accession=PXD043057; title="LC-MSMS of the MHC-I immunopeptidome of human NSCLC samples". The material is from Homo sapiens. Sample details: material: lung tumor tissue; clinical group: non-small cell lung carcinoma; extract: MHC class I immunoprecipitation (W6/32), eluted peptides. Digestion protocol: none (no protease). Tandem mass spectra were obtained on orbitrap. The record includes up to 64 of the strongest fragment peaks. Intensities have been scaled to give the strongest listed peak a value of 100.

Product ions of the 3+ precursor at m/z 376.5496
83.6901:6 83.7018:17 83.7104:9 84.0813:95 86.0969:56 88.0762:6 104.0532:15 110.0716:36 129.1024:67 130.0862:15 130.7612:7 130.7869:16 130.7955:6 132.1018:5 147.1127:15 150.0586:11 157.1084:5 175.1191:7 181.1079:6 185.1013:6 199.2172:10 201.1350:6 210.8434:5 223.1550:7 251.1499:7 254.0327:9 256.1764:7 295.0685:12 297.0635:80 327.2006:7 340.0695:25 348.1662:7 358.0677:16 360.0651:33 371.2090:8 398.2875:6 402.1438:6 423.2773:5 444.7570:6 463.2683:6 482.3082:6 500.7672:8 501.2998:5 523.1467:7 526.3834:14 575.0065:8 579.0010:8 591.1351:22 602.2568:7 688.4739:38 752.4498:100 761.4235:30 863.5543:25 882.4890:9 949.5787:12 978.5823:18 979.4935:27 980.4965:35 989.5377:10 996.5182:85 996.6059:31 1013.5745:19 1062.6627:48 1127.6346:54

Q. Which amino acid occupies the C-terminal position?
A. M = methionine.

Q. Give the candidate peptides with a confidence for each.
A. RIKKVTHDM - very strong, 99%

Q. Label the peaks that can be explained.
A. 84.0813 [K-NH3 immonium], 86.0969 [L/I immonium], 104.0532 [M immonium], 110.0716 [H immonium], 150.0586 [y1], 398.2875 [b3], 402.1438 [y3], 423.2773 [b7-H2O²⁺], 526.3834 [b4], 602.2568 [y5], 863.5543 [b7], 978.5823 [b8], 1127.6346 [precursor]